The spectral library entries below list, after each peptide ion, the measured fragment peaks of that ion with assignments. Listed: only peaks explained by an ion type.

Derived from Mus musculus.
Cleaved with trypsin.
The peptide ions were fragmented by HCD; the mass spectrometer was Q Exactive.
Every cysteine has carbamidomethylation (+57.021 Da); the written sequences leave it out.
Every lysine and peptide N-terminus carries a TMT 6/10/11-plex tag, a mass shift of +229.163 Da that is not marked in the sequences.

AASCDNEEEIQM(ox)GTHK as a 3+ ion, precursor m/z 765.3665
101.072 <5> "Imm-Q"
102.056 <17> "Imm-E"
110.072 <20> "Imm-H"
226.083 <5> "int NE-H2O"
230.171 <86> "whole tag"
241.083 <14> "int EE-H2O"
244.093 <5> "int NE"
257.171 <41> "y2²⁺"
259.093 <9> "int EE"
273.213 <10> "a1"
301.209 <24> "b1"
336.207 <5> "y4²⁺"
372.245 <24> "b2"
376.276 <100> "y1"
459.278 <18> "b3"
464.748 <4> "y6-H2O²⁺"
513.336 <39> "y2"
614.384 <10> "y3"
619.307 <14> "b4"
671.403 <36> "y4"
734.335 <44> "b5"
754.442 <34> "y5-CH4SO"
831.348 <5> "b6-NH3"
848.378 <27> "b6"
882.506 <10> "y6-CH4SO"
977.421 <23> "b7"
1106.465 <15> "b8"
1235.509 <25> "b9"
1348.588 <5> "b10"
Assignment confidence: very strong, 99%

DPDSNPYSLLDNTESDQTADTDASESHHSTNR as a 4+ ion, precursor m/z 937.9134
110.072 <5> "Imm-H"
136.076 <5> "Imm-Y"
173.129 <6> "int SL-CO"
175.119 <6> "y1"
201.124 <6> "int SL"
202.083 <2> "int SN"
213.087 <3> "int PD"
216.098 <3> "int NT"
230.170 <10> "whole tag"
233.128 <22> "int PY-CO"
261.123 <7> "int PY"
330.145 <47> "int PYS-H2O"
345.197 <28> "b1"
348.155 <10> "int PYS"
390.209 <4> "y3"
442.250 <3> "b2"
477.242 <15> "y4"
557.277 <20> "b3"
563.255 <3> "y10²⁺"
614.301 <15> "y5"
626.299 <9> "b4-H2O"
644.307 <10> "b4"
730.358 <8> "a5"
740.340 <12> "b5-H2O"
751.362 <4> "y6"
758.352 <100> "b5"
838.391 <7> "y7"
870.366 <3> "y16-NH3²⁺"
967.431 <2> "y8"
1018.468 <3> "b7"
1054.466 <4> "y9"
1087.490 <12> "b8-H2O"
1105.501 <2> "b8"
1106.504 <3> "b8+i"
1125.505 <4> "y10"
1341.574 <4> "y12"
Assignment confidence: very strong, 99%

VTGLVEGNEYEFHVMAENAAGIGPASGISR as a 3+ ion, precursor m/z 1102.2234
110.072 <100> "Imm-H"
120.081 <16> "Imm-F"
136.076 <23> "Imm-Y"
158.093 <14> "y1-NH3"
175.119 <13> "y1"
186.088 <95> "int NA"
209.140 <14> "int HV-CO"
230.170 <52> "whole tag"
237.135 <7> "int HV"
244.093 <7> "int NE"
257.140 <12> "int FH-CO"
285.135 <16> "int FH"
293.113 <10> "int EY"
301.244 <16> "a1"
313.151 <19> "int GPAS"
329.239 <23> "b1"
384.204 <9> "int FHV"
430.287 <11> "b2"
487.308 <19> "b3"
572.398 <11> "a4"
600.392 <40> "b4"
687.379 <15> "y7"
699.461 <44> "b5"
727.374 <7> "y8-NH3"
744.400 <25> "y8"
828.504 <23> "b6"
852.927 <11> "b13²⁺"
853.427 <17> "b13²⁺+i"
885.526 <9> "b7"
902.460 <7> "b14²⁺"
902.959 <10> "b14²⁺+i"
914.508 <18> "y10"
985.543 <15> "y11"
999.571 <11> "b8"
1056.583 <9> "y12"
1128.613 <17> "b9"
1170.628 <9> "y13"
1171.632 <9> "y13+i"
1370.701 <10> "y15"
1501.745 <16> "y16"
1502.746 <18> "y16+i"
1567.789 <12> "b12"
1568.787 <15> "b12+i"
Assignment confidence: very strong, 99%